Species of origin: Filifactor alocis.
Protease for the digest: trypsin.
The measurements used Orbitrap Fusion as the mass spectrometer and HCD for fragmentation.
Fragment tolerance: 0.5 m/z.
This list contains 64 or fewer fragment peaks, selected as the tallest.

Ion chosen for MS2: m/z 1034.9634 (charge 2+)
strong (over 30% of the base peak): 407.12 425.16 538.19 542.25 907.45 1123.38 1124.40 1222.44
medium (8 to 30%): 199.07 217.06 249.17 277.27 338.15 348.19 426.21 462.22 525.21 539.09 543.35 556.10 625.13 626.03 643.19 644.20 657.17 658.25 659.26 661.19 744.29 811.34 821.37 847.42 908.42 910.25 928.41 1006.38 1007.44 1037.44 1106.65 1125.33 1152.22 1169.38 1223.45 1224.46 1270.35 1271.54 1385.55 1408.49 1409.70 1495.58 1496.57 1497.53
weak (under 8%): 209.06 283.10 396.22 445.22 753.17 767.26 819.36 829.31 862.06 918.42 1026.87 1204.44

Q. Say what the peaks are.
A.
mz,ion
199.07,a2
209.06,b2-H2O
338.15,b3-H2O
425.16,b4-H2O
426.21,b4-H2O 13C
445.22,y4
525.21,y5-NH3
542.25,y5
543.35,y5 13C
556.10,b5-H2O
643.19,b6-H2O
644.20,b6-H2O 13C
657.17,y6
661.19,b6
744.29,y7
819.36,a7
829.31,b7-H2O
907.45,y8
908.42,y8 13C
918.42,a8
928.41,b8-H2O
1026.87,prec-NH3²⁺
1123.38,y10
1124.40,y10 13C
1204.44,y11-H2O
1222.44,y11
1223.45,y11 13C
1408.49,y12
1495.58,y13
1496.57,y13 13C

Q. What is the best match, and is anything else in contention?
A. EPESMSWVSEYSDPNAIK
Certainty: 0.99
Competing matches: n/a

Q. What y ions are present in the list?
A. y4, y5, y6, y7, y8, y10, y11, y12 and y13.

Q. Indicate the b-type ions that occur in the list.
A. b6.